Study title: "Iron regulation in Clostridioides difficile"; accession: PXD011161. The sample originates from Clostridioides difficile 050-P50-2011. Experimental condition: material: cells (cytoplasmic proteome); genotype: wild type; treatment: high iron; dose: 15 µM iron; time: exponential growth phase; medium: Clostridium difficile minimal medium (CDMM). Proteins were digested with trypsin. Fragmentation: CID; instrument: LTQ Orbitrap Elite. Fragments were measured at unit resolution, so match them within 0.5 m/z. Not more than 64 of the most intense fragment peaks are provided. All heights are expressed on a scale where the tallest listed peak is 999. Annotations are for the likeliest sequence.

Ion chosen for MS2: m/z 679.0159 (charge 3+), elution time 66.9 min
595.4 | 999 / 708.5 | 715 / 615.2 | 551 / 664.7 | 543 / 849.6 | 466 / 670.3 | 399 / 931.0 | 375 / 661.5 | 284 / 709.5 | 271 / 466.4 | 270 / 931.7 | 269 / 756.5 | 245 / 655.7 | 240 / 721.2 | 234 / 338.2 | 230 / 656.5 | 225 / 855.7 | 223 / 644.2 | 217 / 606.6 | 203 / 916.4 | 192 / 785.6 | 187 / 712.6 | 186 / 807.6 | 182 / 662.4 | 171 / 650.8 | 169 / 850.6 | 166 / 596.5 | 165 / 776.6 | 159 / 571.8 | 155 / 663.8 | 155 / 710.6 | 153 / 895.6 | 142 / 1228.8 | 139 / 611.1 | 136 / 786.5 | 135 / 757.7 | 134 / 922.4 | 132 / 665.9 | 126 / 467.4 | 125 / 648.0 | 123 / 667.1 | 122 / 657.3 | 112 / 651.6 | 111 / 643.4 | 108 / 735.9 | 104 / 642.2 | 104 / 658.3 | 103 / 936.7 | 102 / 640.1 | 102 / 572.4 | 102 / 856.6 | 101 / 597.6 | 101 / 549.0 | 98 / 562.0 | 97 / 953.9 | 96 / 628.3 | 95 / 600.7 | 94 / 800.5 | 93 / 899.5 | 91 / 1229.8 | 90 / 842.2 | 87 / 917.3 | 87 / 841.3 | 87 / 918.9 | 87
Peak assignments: y2+ +YR = 338.2; y3+ +Q = 466.4; y4+ +E = 595.4; y5+ +I = 708.5; y6+ +V = 807.6; y7+ +E = 936.7; b7+ = 756.5; b8+ +V = 855.7; b11+ +DEE = 1228.8; b11++ = 615.2; b12++ +V = 664.7; b13++ +I = 721.2; b14++ +E = 785.6; b15++ +Q = 849.6; b16++ +Y = 931.0; y4+ iso1 = 596.5; y5+ iso1 = 709.5; b8+ iso1 = 856.6; b11+ iso1 = 1229.8
Top candidate: KVDNSLVVDEEVIEQYR (confident)
Modifications: none | Theoretical neutral mass: 2034.0269 Da | Error: -0.5 ppm | Backbone bonds with an ion: 9 of 16 | Taxon: Clostridioides difficile | Observed mass: 2034.026 Da